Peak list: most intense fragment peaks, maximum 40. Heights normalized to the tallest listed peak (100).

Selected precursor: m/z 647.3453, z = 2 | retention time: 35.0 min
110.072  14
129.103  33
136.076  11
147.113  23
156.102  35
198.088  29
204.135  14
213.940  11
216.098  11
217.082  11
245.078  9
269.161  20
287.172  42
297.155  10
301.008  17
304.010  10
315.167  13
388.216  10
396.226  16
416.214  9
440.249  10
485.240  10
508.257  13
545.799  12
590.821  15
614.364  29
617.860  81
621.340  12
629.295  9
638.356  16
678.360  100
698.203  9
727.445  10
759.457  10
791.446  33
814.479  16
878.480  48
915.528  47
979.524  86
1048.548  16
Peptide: GTGVTSIGLM[+15.9949]K[+58.0055]R (75%)
Neutral mass: 1292.676 Da
Peaks accounted for:
- 678.360: y5
- 979.524: y8
- 878.480: y7
- 915.528: y8-CH4SO
- 287.172: a4
- 791.446: y6
- 614.364: y5-CH4SO
- 198.088: b3-H2O
- 814.479: y7-CH4SO
- 396.226: y6++
- 315.167: b4
- 508.257: y3
- 621.340: y4
- 216.098: b3
- 485.240: b6-H2O
- 727.445: y6-CH4SO
- 297.155: b4-H2O
- 388.216: a5
- 416.214: b5

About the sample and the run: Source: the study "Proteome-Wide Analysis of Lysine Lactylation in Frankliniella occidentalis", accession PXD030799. The specimen is from Frankliniella sp. BIOUG14947-G11. Survey of lysine lactylation across the proteome of the western flower thrips, a vector of plant viruses. Whole thrips proteins were digested and lactylated peptides were enriched with an anti-lactyllysine antibody; there are no experimental groups. Recorded for this sample: material: whole insect; extract: anti-lactyllysine immunoaffinity enrichment. Protease for the digest: trypsin. Spectra were acquired by HCD fragmentation; the instrument was Q Exactive HF.